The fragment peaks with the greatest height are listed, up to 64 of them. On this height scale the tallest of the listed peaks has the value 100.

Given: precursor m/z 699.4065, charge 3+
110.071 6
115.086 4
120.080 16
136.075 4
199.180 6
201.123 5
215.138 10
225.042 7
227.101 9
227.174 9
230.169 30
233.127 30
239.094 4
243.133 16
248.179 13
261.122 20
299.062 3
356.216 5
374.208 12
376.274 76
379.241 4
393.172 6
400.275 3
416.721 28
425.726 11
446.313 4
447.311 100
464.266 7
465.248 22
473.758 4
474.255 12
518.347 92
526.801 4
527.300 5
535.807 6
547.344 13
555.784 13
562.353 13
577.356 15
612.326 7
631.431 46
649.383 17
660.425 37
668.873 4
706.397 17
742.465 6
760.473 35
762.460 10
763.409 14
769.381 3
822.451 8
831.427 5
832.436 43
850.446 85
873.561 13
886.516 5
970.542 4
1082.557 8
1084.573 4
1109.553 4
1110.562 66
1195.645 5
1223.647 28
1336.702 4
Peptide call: [TMT6plex]-SFIEGSPYLIELAAK[TMT6plex] (0.99)
Modified residues: a TMT 6/10/11-plex tag on the N-terminus and a TMT 6/10/11-plex tag on K15
Precursor mass error: +0.3 ppm
Share of listed intensity explained: 72%
Species: Gallus gallus
Observed mass: 2095.198 Da
Order not shown by the fragments: S1-F2, P7-Y8
Fragment assignments: F immonium 120.080, Y immonium 136.075, internal LI-CO 199.180, internal IE-CO 215.138, internal LI 227.174, cleaved tag 230.169, internal PY-CO 233.127, internal IE 243.133, internal PY 261.122, internal LIE 356.216, internal PYL 374.208, y1 376.274, y2 447.311, b2 464.266, y3 518.347, b3 577.356, y4 631.431, b4 706.397, y5-H2O 742.465, y5 760.473, b5 763.409, a6 822.451, b6-H2O 832.436, b6 850.446, y6 873.561, b8 1110.562, a9 1195.645, b9 1223.647

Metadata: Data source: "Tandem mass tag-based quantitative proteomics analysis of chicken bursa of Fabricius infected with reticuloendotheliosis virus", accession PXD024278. The specimen is from Gallus gallus. Conditions of this sample: strain: specific-pathogen-free chicken; material: bursa of Fabricius; fraction: 8. The digesting enzyme was trypsin. Instrument: Q Exactive Plus; fragmentation: HCD.